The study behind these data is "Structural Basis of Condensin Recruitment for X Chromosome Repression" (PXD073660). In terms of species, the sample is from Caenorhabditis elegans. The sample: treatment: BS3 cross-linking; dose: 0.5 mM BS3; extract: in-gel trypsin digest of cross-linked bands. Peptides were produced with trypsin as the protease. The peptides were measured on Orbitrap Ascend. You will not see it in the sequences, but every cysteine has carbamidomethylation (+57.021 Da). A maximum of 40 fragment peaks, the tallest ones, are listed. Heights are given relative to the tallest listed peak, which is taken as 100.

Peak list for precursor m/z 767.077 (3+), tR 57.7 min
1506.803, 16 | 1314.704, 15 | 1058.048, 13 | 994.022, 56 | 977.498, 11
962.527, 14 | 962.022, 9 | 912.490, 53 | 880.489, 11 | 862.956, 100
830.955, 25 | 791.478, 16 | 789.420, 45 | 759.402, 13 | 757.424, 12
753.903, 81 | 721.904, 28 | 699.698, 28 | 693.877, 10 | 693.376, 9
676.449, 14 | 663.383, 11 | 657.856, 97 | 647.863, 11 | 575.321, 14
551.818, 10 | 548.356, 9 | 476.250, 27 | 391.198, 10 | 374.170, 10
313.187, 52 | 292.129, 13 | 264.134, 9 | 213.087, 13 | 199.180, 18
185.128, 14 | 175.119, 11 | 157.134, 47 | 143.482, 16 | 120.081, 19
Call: unidentified
Precursor neutral mass: 2298.209 Da